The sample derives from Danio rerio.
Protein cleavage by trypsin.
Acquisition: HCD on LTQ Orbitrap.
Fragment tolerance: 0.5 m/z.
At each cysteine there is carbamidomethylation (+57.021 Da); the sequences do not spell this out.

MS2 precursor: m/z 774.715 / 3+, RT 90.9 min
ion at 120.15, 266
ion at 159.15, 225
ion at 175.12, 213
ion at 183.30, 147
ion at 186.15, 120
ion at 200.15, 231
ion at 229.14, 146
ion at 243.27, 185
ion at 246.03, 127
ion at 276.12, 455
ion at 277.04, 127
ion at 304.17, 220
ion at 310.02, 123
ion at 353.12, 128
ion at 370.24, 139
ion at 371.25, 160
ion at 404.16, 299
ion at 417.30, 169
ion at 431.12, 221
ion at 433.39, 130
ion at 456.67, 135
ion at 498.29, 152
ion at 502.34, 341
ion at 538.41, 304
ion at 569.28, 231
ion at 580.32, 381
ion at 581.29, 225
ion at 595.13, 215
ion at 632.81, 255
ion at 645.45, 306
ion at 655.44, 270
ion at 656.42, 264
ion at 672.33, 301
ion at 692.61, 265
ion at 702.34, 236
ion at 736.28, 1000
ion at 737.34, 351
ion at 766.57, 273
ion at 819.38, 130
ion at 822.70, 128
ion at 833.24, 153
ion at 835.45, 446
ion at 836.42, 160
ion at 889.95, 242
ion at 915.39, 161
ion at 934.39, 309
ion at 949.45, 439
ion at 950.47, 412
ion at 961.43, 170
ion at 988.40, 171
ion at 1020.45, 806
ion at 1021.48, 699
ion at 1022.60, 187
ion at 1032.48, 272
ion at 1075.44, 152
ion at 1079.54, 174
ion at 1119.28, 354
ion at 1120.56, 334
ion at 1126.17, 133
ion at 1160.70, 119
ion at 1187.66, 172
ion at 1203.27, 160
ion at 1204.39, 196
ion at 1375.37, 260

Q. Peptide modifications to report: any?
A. Modifications to report: none.

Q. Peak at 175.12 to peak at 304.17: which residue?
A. Peak-to-peak difference 129.05; matches glutamate (E), residue mass 129.04.

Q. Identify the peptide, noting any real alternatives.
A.
1) FQQQLGMGNAQVANVGVFEER | 99%

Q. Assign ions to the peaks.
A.
m/z 736.28: y6
m/z 1020.45: y9
m/z 276.12: b2
m/z 835.45: y7
m/z 949.45: y8
m/z 580.32: y4
m/z 737.34: y6 M+1
m/z 645.45: b5
m/z 538.41: b10++
m/z 404.16: b3
m/z 120.15: imm. F
m/z 702.34: b6
m/z 304.17: y2
m/z 175.12: y1
m/z 417.30: b7++
m/z 836.42: y7 M+1
m/z 833.24: b7
m/z 1075.44: b10
m/z 822.70: b16++

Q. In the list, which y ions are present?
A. y1, y2, y4, y6, y7, y8 and y9.

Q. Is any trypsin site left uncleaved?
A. No missed cleavages.